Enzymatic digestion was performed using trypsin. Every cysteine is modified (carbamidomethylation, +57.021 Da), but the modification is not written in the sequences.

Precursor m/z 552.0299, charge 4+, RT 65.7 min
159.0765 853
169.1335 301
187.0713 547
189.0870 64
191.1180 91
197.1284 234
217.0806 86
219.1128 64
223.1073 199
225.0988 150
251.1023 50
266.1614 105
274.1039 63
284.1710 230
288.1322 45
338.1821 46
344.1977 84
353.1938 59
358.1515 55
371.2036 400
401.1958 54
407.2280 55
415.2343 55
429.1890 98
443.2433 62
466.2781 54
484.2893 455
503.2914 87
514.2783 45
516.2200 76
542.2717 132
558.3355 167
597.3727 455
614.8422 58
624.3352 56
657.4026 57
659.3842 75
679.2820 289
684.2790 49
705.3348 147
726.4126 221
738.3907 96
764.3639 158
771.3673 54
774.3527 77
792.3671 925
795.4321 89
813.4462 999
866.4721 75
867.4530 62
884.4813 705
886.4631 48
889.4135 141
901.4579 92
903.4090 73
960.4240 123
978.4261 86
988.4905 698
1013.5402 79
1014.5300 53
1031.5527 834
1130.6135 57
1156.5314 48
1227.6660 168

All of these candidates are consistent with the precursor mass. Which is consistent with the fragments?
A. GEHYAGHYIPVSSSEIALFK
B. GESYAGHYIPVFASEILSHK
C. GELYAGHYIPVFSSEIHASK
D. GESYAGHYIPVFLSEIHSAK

B: GESYAGHYIPVFASEILSHK. Matching b and y ions: 1 for A, 14 for B, 1 for C and 7 for D.

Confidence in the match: confident
Fragment assignments:
  159.0765 a2
  169.1335 internal PV-28
  187.0713 b2
  189.0870 internal ES-28
  191.1180 internal FA-28
  197.1284 internal PV
  217.0806 internal ES
  219.1128 internal FA
  223.1073 internal SY-28
  225.0988 internal SH
  251.1023 internal SY
  266.1614 y2-18
  274.1039 b3
  284.1710 y2
  338.1821 internal LSH
  344.1977 internal PVF
  353.1938 y3-18
  358.1515 internal GHY
  371.2036 y3
  407.2280 y7^2
  415.2343 internal PVFA
  429.1890 internal YAGH
  466.2781 y4-18
  484.2893 y4
  597.3727 y5
  684.2790 b7-18
  726.4126 y6
  795.4321 y7-18
  813.4462 y7
  866.4721 y8-18
  867.4530 y8-17
  884.4813 y8
  960.4240 b9-18
  978.4261 b9
  1013.5402 y9-18
  1014.5300 y9-17
  1031.5527 y9
  1130.6135 y10
  1156.5314 b11-18
  1227.6660 y11